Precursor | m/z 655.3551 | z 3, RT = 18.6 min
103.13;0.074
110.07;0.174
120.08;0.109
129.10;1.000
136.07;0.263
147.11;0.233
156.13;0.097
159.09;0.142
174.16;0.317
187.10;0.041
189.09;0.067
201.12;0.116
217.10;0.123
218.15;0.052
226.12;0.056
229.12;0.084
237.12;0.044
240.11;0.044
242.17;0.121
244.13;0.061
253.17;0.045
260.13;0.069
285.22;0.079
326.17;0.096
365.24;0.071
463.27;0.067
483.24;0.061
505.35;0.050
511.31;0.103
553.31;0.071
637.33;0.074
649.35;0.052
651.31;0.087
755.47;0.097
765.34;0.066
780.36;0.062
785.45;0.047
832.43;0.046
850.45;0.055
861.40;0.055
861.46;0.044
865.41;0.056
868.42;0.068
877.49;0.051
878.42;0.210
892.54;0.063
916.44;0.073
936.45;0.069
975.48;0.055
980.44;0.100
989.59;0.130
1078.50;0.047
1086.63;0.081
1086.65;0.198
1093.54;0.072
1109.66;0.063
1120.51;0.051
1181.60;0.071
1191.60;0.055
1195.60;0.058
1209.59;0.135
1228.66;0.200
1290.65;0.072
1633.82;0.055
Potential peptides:
- YTNKEELPPHVPVEIAK (confidence 90%)
PTMs: none
Chemical formula: C90H142N22O27
Calculated mass: 1963.0415 Da
Precursor mass error: +1.0 ppm
Explained intensity: 29%
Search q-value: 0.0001
Observed mass: 1963.043 Da
Residues whose order the peaks leave open: Y1-E6, V11-E14, A16-K17
Marked peaks: 218.15 [y2]; 755.47 [y7]; 892.54 [y8]; 989.59 [y9]; 1086.63 [y10]; 765.34 [b6]; 878.42 [b7]; 975.48 [b8]; 1209.59 [b10]; 1633.82 [b14]; 201.12 [y2-NH3]; 861.40 [b7-NH3]; 1191.60 [b10-H2O]; 1290.65 [b11-H2O]; 237.12 [a2]; 1181.60 [a10]; 649.35 [parent-H2O^3]; 326.17 [internal PVE]; 110.07 [Imm-H]; 136.07 [Imm-Y]

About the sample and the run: Peptides were generated by digestion with trypsin.